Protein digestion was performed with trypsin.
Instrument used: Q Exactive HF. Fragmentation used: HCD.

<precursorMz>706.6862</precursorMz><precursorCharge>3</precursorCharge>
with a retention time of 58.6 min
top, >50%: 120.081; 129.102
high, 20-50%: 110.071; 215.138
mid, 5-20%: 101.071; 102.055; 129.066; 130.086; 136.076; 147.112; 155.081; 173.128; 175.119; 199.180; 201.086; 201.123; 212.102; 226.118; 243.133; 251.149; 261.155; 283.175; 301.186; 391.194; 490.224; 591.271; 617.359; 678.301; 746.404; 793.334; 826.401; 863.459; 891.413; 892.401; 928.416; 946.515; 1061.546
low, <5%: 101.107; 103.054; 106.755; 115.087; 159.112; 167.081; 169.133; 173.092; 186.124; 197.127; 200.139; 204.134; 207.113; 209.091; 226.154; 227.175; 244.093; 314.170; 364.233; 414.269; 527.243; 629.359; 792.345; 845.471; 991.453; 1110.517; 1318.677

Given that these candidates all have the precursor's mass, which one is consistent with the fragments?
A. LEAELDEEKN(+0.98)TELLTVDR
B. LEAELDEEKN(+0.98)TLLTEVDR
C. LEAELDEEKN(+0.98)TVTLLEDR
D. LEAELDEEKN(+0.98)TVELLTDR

Result: D, LEAELDEEKN(+0.98)TVELLTDR. b and y ions matched to peaks: 7 for A, 7 for B, 8 for C and 10 for D.

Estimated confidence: confident
Peak annotations: a2 215.138, b2 243.133, y9 1061.546, immonium E 102.055, y1 175.119, y5 617.359, y8 946.515, y3 391.194, y6 746.404, y7 845.471, b3 314.170, immonium K 101.107, y11 1318.677